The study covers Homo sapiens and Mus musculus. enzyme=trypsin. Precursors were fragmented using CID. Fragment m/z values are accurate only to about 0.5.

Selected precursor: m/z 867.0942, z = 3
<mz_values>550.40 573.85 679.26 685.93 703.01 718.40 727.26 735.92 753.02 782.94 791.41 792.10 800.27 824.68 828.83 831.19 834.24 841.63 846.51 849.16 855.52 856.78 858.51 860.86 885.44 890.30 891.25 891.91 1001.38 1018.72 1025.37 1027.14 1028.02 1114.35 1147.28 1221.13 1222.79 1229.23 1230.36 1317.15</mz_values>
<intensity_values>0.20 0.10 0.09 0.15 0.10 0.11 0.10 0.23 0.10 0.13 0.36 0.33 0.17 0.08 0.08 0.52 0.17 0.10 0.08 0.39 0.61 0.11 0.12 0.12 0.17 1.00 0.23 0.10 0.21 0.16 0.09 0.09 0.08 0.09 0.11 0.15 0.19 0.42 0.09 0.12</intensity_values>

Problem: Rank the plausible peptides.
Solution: [TMT6plex]-ESQEQPVSDSHQQPNESSK[TMT6plex] - secure

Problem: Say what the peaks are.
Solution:
550.40,y(3)+
573.85,y(8)++
679.26,y(4)+
685.93,y(10)++
703.01,b(4)+
727.26,b(11)++
791.41,b(12)++
831.19,b(5)+
846.51,b(13)-H2O++
855.52,b(13)++
885.44,y(14)++
890.30,y(6)+
891.25,y(6)+ 13C
1001.38,y(7)-NH3+
1025.37,b(16)++
1114.35,b(8)+
1229.23,b(9)+
1230.36,b(9)+ 13C

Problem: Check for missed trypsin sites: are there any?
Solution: None.

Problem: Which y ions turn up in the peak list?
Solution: y3, y4, y6, y8, y10 and y14.

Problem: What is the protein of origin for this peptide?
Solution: SPARC-like protein 1 (Sparcl1, P70663, Mus musculus), residues 154 to 172.

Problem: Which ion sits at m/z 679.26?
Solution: The annotation at m/z 679.26 is y(4)+, which stands for the last 4 residues (ESSK), charge 1+.